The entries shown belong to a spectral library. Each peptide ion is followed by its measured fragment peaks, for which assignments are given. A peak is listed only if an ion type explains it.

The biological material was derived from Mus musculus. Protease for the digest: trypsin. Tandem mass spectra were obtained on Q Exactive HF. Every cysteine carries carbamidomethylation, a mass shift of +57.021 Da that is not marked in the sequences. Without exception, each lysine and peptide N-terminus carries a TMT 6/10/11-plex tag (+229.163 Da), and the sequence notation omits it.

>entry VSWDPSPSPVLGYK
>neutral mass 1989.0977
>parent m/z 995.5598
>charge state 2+
peak & peak_mz & Height & ion \\
1 & 157.0974 & 40 & internal PS-CO \\
2 & 167.0816 & 43 & internal PS-H2O \\
3 & 169.1338 & 73 & internal PV-CO \\
4 & 185.0923 & 95 & internal PS \\
5 & 197.1287 & 66 & internal PV \\
6 & 230.1705 & 999 & cleaved tag \\
7 & 301.2439 & 300 & a1 \\
8 & 329.2387 & 380 & b1 \\
9 & 369.1768 & 53 & internal PSPS \\
10 & 376.2762 & 307 & y1 \\
11 & 381.2136 & 84 & internal PSPV \\
12 & 388.2761 & 54 & a2 \\
13 & 398.2620 & 50 & b2-H2O \\
14 & 416.2711 & 319 & b2 \\
15 & 539.3402 & 125 & y2 \\
16 & 574.3560 & 128 & a3 \\
17 & 596.3616 & 397 & y3 \\
18 & 602.3503 & 91 & b3 \\
19 & 709.4460 & 243 & y4 \\
20 & 717.3784 & 868 & b4 \\
21 & 873.4677 & 43 & a6 \\
22 & 901.4641 & 66 & b6 \\
23 & 905.5674 & 238 & y6 \\
24 & 1085.5493 & 39 & b8 \\
25 & 1089.6519 & 144 & y8 \\
26 & 1273.7377 & 132 & y10 \\
ID confidence: near certain, 99%

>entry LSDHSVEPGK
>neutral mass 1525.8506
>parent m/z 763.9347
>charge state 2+
peak & peak_mz & Height & ion \\
1 & 110.0719 & 96 & immonium H \\
2 & 225.0984 & 59 & internal HS \\
3 & 230.1704 & 784 & cleaved tag \\
4 & 315.2598 & 143 & a1 \\
5 & 343.2547 & 139 & b1 \\
6 & 376.2759 & 201 & y1 \\
7 & 430.2873 & 107 & b2 \\
8 & 433.2985 & 70 & y2 \\
9 & 453.2105 & 41 & internal HSVE \\
10 & 527.3044 & 38 & b3-H2O \\
11 & 530.3509 & 999 & y3 \\
12 & 545.3140 & 770 & b3 \\
13 & 641.3771 & 114 & y4-H2O \\
14 & 654.3786 & 65 & a4 \\
15 & 659.3939 & 180 & y4 \\
16 & 682.3739 & 188 & b4 \\
17 & 741.4088 & 87 & a5 \\
18 & 751.3945 & 89 & b5-H2O \\
19 & 754.9265 & 36 & precursor-H2O^2 \\
20 & 758.4636 & 86 & y5 \\
21 & 769.4056 & 295 & b5 \\
22 & 840.4778 & 83 & a6 \\
23 & 845.4945 & 155 & y6 \\
24 & 850.4651 & 67 & b6-H2O \\
25 & 868.4742 & 118 & b6 \\
26 & 969.5162 & 62 & a7 \\
27 & 979.5054 & 43 & b7-H2O \\
28 & 982.5539 & 118 & y7 \\
29 & 997.5158 & 212 & b7 \\
ID confidence: near certain, 99%

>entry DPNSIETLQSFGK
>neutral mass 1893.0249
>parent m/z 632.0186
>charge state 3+
peak & peak_mz & Height & ion \\
1 & 101.0715 & 110 & immonium Q \\
2 & 102.0556 & 213 & immonium E \\
3 & 120.0812 & 230 & immonium F \\
4 & 230.1704 & 650 & cleaved tag \\
5 & 345.1973 & 515 & b1 \\
6 & 376.2760 & 303 & y1 \\
7 & 433.2977 & 839 & y2 \\
8 & 442.2500 & 89 & b2 \\
9 & 556.2937 & 309 & b3 \\
10 & 580.3666 & 428 & y3 \\
11 & 615.3301 & 183 & a4 \\
12 & 625.3153 & 446 & b4-H2O \\
13 & 643.3258 & 999 & b4 \\
14 & 667.3987 & 558 & y4 \\
15 & 728.4161 & 177 & a5 \\
16 & 738.3994 & 124 & b5-H2O \\
17 & 756.4101 & 342 & b5 \\
18 & 777.4492 & 66 & y5-H2O \\
19 & 778.4340 & 186 & y5-NH3 \\
20 & 795.4578 & 164 & y5 \\
21 & 885.4530 & 402 & b6 \\
22 & 968.4909 & 303 & b7-H2O \\
23 & 986.5008 & 167 & b7 \\
ID confidence: near certain, 99%

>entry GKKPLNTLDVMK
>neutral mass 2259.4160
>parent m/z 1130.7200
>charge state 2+
peak & peak_mz & Height & ion \\
1 & 230.1704 & 999 & cleaved tag \\
2 & 376.2761 & 428 & y1 \\
3 & 507.3163 & 178 & y2 \\
4 & 606.3851 & 306 & y3 \\
5 & 616.4554 & 74 & a2 \\
6 & 644.4501 & 145 & b2 \\
7 & 663.4460 & 54 & b6^2 \\
8 & 721.4127 & 80 & y4 \\
9 & 828.0276 & 294 & b9^2 \\
10 & 973.7153 & 165 & a3 \\
11 & 1001.7089 & 225 & b3 \\
12 & 1259.7241 & 149 & y9 \\
13 & 1325.8951 & 63 & b6 \\
14 & 1655.0480 & 146 & b9 \\
ID confidence: near certain, 99%

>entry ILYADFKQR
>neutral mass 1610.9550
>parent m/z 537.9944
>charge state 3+
peak & peak_mz & Height & ion \\
1 & 112.0876 & 57 & immonium R-NH3 \\
2 & 120.0811 & 204 & immonium F \\
3 & 136.0759 & 155 & immonium Y \\
4 & 158.0926 & 44 & y1-NH3 \\
5 & 175.1191 & 255 & y1 \\
6 & 230.1704 & 999 & cleaved tag \\
7 & 315.2595 & 178 & a1 \\
8 & 343.2544 & 233 & b1 \\
9 & 404.2561 & 192 & y4^2 \\
10 & 456.3389 & 225 & b2 \\
11 & 619.4023 & 122 & b3 \\
12 & 635.3635 & 49 & y8^2 \\
13 & 690.4376 & 44 & b4 \\
14 & 805.4656 & 138 & b5 \\
15 & 807.5086 & 46 & y4 \\
ID confidence: near certain, 99%